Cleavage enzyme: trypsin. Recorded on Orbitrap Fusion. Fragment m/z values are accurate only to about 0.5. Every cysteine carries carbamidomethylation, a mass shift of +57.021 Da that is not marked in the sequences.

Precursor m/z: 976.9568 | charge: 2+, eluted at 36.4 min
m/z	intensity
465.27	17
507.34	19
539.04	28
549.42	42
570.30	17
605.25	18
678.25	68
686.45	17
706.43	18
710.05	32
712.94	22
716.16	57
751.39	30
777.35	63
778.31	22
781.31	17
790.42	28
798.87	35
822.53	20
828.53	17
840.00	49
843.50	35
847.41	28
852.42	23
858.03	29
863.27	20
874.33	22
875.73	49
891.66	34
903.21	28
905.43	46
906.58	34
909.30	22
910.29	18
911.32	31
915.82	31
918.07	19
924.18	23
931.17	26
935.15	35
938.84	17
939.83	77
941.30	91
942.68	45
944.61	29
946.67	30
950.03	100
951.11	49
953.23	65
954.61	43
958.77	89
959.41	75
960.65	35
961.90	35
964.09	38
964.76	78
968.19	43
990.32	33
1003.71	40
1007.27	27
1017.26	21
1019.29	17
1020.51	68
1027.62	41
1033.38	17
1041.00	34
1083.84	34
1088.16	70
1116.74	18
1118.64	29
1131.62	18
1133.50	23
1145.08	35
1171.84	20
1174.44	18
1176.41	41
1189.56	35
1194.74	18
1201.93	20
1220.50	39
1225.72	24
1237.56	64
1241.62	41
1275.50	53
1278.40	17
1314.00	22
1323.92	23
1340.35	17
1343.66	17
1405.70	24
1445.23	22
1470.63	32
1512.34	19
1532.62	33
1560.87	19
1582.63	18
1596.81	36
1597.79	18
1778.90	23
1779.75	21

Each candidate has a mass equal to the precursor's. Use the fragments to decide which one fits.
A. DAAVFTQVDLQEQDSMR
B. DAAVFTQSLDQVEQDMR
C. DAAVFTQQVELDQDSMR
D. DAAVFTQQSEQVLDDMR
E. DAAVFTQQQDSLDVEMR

Select B (DAAVFTQSLDQVEQDMR).

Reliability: firm, 99%
Fragment ions: 549.42 = y(4), 605.25 = b(6), 678.25 = y(5), 777.35 = y(6), 778.31 = y(6) 13C, 798.87 = y(13)^2, 905.43 = y(7), 906.58 = y(7) 13C, 968.19 = prec-H2O^2, 1020.51 = y(8), 1133.50 = y(9), 1176.41 = b(11), 1220.50 = y(10), 1275.50 = b(12), 1532.62 = b(14), 1596.81 = y(13), 1597.79 = y(13) 13C, 1778.90 = b(16), 1779.75 = b(16) 13C